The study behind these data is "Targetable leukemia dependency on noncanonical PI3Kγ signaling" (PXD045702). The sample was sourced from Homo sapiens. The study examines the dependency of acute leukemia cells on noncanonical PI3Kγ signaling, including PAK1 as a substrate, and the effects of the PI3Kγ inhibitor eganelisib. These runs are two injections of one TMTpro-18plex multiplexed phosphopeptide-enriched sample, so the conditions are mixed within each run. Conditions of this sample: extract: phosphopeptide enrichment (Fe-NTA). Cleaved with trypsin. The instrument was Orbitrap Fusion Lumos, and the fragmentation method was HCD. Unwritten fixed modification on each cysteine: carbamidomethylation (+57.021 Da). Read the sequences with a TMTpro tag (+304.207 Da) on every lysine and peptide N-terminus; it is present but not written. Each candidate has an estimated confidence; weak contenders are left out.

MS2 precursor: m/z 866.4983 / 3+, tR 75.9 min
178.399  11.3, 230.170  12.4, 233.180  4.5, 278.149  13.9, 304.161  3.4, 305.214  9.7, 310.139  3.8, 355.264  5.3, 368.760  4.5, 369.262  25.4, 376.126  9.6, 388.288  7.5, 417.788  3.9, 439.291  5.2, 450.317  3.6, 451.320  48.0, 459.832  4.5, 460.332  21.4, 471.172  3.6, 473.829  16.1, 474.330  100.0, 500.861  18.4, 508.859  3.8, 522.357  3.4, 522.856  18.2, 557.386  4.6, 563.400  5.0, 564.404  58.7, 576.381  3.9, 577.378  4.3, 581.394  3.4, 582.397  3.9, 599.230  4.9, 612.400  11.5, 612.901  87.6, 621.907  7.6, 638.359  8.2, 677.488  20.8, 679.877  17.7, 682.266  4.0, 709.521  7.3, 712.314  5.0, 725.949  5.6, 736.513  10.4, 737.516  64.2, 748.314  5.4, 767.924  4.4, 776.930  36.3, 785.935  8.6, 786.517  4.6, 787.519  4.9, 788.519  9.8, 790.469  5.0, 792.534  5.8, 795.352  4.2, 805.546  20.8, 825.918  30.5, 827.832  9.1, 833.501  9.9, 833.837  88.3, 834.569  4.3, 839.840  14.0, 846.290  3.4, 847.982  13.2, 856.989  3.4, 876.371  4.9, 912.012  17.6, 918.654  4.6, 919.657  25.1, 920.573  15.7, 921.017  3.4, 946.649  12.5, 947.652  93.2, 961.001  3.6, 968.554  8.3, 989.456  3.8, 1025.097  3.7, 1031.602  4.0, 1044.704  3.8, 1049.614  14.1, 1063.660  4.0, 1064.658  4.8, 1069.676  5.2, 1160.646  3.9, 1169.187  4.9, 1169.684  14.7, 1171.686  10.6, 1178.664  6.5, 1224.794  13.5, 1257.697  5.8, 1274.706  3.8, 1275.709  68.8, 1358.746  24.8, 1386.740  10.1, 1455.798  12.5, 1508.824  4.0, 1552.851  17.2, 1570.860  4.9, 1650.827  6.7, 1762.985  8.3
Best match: KPLPPT[Phospho]PEEDQILK
Certainty: secure
Not ruled out: none
Modified residues: phosphorylation on T6
Formula: C97[13C]21H197N20[15N]6O35P
Explained intensity: 74%
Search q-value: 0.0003
Species: Homo sapiens
Neutral mass: 2596.473 Da
What each peak is: tag ion at 305.21; b1(2+) at 369.26; PPT[Phospho] internal at 376.13; b2(2+) at 417.79; y1 at 451.32; PEED internal at 471.17; b3(2+) at 474.33; b4(2+) at 522.86; y2 at 564.40; PEEDQ internal at 599.23; b6-98(2+) at 612.90; y8(2+) at 638.36; y3 at 677.49; y9-98(2+) at 679.88; a1 at 709.52; PEEDQI internal at 712.31; b8-98(2+) at 725.95; b1 at 737.52; y11-98(2+) at 776.93; y4-17 at 788.52; b9-98(2+) at 790.47; y4 at 805.55; y11(2+) at 825.92; precursor-98(3+) at 833.84; b2 at 834.57; b10-98(2+) at 847.98; b11-98(2+) at 912.01; a3 at 919.66; y5 at 920.57; b3 at 947.65; b11(2+) at 961.00; b12-98(2+) at 968.55; b13-98(2+) at 1025.10; y6-18 at 1031.60; b4 at 1044.70; y6 at 1049.61; y7-18 at 1160.65; y7 at 1178.66; b6-98 at 1224.79; y8-18 at 1257.70; y8 at 1275.71; y9-98 at 1358.75; y10-98 at 1455.80; y11-98 at 1552.85; y11 at 1650.83; y13-98 at 1762.99